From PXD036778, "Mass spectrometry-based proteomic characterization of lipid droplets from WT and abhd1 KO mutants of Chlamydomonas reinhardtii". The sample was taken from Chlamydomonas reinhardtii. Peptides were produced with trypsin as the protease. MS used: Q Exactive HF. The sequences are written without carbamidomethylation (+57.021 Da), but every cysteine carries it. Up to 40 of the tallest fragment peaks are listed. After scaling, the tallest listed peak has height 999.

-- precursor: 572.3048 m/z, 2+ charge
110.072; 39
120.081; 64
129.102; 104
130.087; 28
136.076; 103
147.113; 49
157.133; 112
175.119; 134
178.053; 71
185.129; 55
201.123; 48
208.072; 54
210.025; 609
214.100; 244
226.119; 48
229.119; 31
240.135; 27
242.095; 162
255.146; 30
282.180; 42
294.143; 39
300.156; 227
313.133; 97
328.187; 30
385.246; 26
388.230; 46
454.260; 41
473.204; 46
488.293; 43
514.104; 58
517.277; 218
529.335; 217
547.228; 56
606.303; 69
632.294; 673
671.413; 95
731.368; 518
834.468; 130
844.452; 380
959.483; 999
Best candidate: AIDLVDEAAAR, 0.99
Modified residues: none | Chemical formula: C48H82N14O18 | Calculated mass: 1142.5932 Da | Matched intensity: 57% | Bond coverage: 7 of 10 | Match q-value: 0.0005 | Measured neutral mass: 1142.595 Da
Assignments: 157.133 a2, 175.119 y1, 185.129 b2, 201.123 int(ID-CO), 229.119 int(ID), 300.156 b3, 328.187 int(DLV), 388.230 y4, 517.277 y5, 632.294 y6, 731.368 y7, 844.452 y8, 959.483 y9